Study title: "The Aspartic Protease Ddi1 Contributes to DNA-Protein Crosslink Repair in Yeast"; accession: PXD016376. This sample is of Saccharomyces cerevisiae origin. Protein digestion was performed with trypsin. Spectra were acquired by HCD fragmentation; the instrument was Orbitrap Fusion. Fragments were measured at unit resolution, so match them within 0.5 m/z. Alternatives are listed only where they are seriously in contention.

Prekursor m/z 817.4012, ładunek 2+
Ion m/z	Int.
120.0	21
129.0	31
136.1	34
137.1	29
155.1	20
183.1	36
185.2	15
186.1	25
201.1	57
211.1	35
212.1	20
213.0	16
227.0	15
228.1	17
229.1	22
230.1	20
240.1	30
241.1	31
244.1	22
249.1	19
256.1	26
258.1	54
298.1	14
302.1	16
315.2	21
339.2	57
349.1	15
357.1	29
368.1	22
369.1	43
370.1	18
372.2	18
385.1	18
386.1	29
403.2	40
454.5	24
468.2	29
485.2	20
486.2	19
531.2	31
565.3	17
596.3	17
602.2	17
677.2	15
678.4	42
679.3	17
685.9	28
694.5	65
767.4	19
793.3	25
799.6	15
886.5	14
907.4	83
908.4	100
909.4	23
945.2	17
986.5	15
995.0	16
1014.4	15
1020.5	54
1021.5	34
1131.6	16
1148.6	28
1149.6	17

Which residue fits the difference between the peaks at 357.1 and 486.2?
Observed 129.1, residue mass 129.0, matched to glutamate (E).

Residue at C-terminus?
Residue: lysine (K).

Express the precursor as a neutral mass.
The value is 1632.788 Da, the product of (m/z − 1.00728) and 2.

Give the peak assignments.
y1 +K[+8.0142] = 155.1 | y2 +T = 256.1 | y3 +F = 403.2 | y5 +GA = 531.2 | y6 +F = 678.4 | y7 +D = 793.3 | y8 +N = 907.4 | y8^2 = 454.5 | y9 +I = 1020.5 | y10 +Q = 1148.6 | b2 +EV = 229.1 | b3 +Q = 357.1 | b4 +E = 486.2 | b2-H2O = 211.1 | b3-H2O = 339.2 | b4-H2O = 468.2 | b5-H2O = 596.3 | a2 = 201.1 | immonium F = 120.0 | y6 M+1 = 679.3 | y9 M+1 = 1021.5 | y10 M+1 = 1149.6

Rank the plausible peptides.
EVQEQINDFGAFTK[+8.0142]
Reliability: very high

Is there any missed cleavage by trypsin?
Missed cleavages: none.

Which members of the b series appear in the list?
b2, b3 and b4.